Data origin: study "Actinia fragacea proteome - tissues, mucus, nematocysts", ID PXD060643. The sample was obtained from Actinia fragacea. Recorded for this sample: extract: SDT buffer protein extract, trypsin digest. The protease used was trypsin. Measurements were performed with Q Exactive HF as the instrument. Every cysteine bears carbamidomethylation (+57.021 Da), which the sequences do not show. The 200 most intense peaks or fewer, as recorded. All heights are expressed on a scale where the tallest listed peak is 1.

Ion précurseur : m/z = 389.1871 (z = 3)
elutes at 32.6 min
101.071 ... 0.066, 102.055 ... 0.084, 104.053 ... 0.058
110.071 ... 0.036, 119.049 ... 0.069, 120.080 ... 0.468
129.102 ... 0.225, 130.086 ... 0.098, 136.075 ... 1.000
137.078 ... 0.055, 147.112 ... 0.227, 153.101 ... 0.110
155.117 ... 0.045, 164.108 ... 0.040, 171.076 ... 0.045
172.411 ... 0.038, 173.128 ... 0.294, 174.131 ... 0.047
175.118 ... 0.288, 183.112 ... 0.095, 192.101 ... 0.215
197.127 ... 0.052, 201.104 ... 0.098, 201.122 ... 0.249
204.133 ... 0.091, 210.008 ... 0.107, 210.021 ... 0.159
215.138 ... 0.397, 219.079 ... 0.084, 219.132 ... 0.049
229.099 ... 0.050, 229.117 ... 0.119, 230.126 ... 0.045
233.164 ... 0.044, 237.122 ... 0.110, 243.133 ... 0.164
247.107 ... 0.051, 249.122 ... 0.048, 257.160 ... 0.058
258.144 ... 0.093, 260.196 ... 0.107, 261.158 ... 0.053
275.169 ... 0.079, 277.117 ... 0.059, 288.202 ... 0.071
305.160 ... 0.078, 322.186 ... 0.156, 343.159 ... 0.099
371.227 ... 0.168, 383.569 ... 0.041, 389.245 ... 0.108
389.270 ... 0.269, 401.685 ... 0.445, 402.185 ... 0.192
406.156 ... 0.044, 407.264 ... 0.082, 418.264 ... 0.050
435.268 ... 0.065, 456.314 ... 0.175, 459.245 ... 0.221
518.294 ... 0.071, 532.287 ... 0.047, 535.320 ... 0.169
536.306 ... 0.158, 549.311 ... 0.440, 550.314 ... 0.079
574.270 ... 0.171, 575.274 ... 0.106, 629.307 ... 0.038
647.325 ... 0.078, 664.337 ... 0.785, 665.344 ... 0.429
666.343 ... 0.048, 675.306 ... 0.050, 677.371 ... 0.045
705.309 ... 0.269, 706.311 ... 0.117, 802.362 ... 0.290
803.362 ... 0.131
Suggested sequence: YTVPMDHFR
ID confidence: secure
Elemental formula: C53H76N14O14S
Monoisotopic mass: 1164.5386 Da
Residues whose order the peaks leave open: Y1-V3
Peak labels: y(1) = 175.118 | y(2) = 322.186 | y(3) = 459.245 | y(3)^2 = 230.126 | y(4) = 574.270 | y(5) = 705.309 | y(6) = 802.362 | y(6)^2 = 401.685 | y(2)-NH3 = 305.160 | b(2)-H2O = 247.107 | a(2) = 237.122 | immonium M = 104.053 | immonium H = 110.071 | immonium F = 120.080 | immonium Y = 136.075 | immonium Y isotope = 137.078 | y(6)^2 isotope = 402.185 | y(4) isotope = 575.274 | y(5) isotope = 706.311 | y(6) isotope = 803.362